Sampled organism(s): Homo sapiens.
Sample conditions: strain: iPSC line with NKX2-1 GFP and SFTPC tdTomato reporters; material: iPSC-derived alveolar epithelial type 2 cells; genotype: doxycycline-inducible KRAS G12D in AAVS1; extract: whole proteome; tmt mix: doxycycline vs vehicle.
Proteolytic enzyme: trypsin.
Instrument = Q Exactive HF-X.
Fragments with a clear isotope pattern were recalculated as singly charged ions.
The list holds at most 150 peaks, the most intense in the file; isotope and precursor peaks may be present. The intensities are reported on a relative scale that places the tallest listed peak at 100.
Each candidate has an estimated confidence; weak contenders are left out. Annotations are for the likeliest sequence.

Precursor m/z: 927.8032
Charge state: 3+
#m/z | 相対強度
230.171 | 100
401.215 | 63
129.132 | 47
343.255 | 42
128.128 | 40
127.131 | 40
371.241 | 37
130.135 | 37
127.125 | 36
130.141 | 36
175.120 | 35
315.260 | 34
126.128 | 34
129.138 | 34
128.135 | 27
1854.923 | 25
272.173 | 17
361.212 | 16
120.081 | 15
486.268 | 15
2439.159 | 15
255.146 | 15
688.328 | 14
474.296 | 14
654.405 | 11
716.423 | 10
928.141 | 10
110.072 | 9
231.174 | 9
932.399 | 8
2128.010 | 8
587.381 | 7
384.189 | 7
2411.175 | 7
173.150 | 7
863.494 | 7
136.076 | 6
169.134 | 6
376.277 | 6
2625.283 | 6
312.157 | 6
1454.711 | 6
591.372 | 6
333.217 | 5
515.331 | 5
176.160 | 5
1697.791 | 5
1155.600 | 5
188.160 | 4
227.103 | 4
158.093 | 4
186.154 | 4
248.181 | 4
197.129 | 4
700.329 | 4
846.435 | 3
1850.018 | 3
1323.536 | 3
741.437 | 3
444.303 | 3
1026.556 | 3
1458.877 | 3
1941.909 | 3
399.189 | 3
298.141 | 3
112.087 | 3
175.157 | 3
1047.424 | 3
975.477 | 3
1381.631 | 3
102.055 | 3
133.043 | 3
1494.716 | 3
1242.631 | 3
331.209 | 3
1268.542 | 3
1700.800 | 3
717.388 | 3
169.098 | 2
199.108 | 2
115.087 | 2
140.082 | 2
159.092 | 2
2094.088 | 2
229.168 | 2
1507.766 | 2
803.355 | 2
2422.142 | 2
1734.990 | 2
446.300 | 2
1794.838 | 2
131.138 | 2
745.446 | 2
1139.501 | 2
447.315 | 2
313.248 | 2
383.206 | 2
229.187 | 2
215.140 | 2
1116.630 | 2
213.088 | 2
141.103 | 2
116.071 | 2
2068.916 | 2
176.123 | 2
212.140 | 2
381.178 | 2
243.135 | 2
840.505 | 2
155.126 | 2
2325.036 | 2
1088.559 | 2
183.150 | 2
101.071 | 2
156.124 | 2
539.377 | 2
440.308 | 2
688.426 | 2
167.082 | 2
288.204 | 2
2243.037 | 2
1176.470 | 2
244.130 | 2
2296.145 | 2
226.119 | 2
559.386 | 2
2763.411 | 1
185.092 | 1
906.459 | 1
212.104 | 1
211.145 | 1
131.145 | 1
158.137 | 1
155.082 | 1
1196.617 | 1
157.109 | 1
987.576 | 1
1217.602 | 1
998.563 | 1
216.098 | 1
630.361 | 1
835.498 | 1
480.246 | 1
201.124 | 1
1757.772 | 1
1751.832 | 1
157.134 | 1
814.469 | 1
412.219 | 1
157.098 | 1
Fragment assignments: {"102.06": "immonium E", "112.09": "immonium R-NH3", "120.08": "immonium F", "126.13": "reporter", "127.13": "reporter", "127.13": "reporter", "128.13": "reporter", "128.14": "reporter", "129.13": "reporter", "129.14": "reporter", "130.14": "reporter", "130.14": "reporter", "131.14": "reporter", "131.15": "reporter", "157.11": "y1-H2O", "158.09": "y1-NH3", "169.13": "int(PV-CO)", "175.12": "y1", "176.12": "y1 M+1", "197.13": "int(PV)", "230.17": "whole tag", "231.17": "whole tag M+1", "255.15": "y2-NH3", "272.17": "y2", "312.16": "int(PVD)", "315.26": "a1", "343.26": "b1", "371.24": "y3", "399.19": "int(PVDS)", "440.31": "b2", "486.27": "y4", "539.38": "b3", "654.41": "b4", "688.33": "y6", "741.44": "b5", "803.36": "y7", "840.51": "b6", "932.40": "y8", "987.58": "b7", "1047.42": "y9", "1176.47": "y10", "1323.54": "y11", "1458.88": "b9", "1734.99": "b11", "1794.84": "y13", "1850.02": "b12", "1941.91": "y14", "2094.09": "b14", "2128.01": "y16", "2243.04": "y17", "2296.15": "b16", "2411.18": "b17", "2422.14": "y19-NH3", "2439.16": "y19"}
Peptide: [+229.1629]-LPVDSVFNK[+229.1629]FEDEDSDDVPR - 0.99
Molecular formula: C117[13C]8H191N27[15N]2O42
Calculated mass: 2780.3910 Da
Explained intensity: 67%
Backbone bonds with an ion: 17 of 19
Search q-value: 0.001
From protein: RNA-binding protein 25 (RBM25, P49756)
Measured neutral mass: 2780.388 Da